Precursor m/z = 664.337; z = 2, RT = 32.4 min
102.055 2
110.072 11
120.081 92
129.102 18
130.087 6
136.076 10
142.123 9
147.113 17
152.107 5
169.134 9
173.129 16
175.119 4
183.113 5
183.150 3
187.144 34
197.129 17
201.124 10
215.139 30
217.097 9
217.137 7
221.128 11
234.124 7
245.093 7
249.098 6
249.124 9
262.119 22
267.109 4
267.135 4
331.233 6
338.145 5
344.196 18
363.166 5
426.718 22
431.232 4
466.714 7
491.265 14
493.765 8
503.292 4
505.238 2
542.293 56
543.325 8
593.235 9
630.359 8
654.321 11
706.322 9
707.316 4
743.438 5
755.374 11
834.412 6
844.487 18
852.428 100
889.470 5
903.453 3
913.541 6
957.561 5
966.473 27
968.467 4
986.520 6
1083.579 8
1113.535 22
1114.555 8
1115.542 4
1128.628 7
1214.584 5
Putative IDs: {"LTFNPTYC[Carbamidomethyl]ALK": "99%"}
Modifications: carbamidomethylation on C8
Monoisotopic mass: 1326.6642 Da
Explained intensity: 64%
Protein: Ubiquitin conjugation factor E4 A (UBE4A, Q14139)
Species: Homo sapiens
Order not fixed by the main ion series: A9-L10
Peaks accounted for: y1 (147.113), y3 (331.233), y4 (491.265), y5 (654.321), y6 (755.374), y7 (852.428), y7²⁺ (426.718), y8 (966.473), y9 (1113.535), y10 (1214.584), b2 (215.139), y1-H2O (129.102), y1-NH3 (130.087), y7-H2O (834.412), b2-H2O (197.129), b3-H2O (344.196), a2 (187.144), TF-CO internal (221.128), FN-CO internal (234.124), TF internal (249.124), FN internal (262.119), TFN internal (363.166), PTYC[Carbamidomethyl]A internal (593.235), PTYC[Carbamidomethyl]AL internal (706.322), Imm-F (120.081), Imm-Y (136.076)

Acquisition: Source species: Homo sapiens. Sample details: run type: fraction series; strain: Hep3B; material: cells; health: hepatocellular carcinoma; method: Q Exactive, data-dependent LC-MS/MS; fraction: fraction 12. Fragmentation used: HCD.